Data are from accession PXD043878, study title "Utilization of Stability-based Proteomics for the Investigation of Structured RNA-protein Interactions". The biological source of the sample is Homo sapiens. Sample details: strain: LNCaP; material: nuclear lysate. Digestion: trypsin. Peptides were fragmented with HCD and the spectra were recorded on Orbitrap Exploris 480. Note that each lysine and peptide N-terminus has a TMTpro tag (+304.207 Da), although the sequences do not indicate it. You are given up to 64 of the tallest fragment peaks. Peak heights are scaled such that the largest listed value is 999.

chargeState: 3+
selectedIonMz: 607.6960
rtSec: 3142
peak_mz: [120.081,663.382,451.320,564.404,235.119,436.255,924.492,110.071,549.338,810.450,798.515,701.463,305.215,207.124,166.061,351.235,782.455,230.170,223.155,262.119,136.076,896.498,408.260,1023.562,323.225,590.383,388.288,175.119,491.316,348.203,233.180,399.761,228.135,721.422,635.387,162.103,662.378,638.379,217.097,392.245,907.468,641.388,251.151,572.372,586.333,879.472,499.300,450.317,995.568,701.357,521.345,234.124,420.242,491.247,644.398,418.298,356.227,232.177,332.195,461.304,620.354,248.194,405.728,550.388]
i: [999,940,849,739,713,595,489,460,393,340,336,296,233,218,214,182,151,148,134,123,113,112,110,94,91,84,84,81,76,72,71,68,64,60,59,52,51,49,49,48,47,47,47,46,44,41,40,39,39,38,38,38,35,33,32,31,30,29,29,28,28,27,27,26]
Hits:
1. MLNFNVPHIK [very strong]
Mods: only the fixed ones
Chemical formula: C72[13C]14H139N17[15N]4O19S
Precursor mass error: +1.9 ppm
Backbone bonds with an ion: 9 of 9
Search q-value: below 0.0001
Protein match: Sec1 family domain-containing protein 1 (SCFD1, Q8WVM8)
Species: Homo sapiens
Precursor neutral mass: 1820.066 Da
Peak identities:
* 451.320 = y1
* 564.404 = y2
* 701.463 = y3
* 351.235 = y3^2+
* 798.515 = y4
* 399.761 = y4^2+
* 436.255 = b1
* 549.338 = b2
* 663.382 = b3
* 810.450 = b4
* 924.492 = b5
* 1023.562 = b6
* 907.468 = b5-NH3
* 408.260 = a1
* 521.345 = a2
* 635.387 = a3
* 782.455 = a4
* 896.498 = a5
* 995.568 = a6
* 207.124 = int(PH-CO)
* 223.155 = int(HI-CO)
* 228.135 = int(LN)
* 234.124 = int(NF-CO)
* 235.119 = int(PH)
* 251.151 = int(HI)
* 262.119 = int(NF)
* 348.203 = int(PHI)
* 110.071 = Imm-H
* 120.081 = Imm-F
* 305.215 = whole tag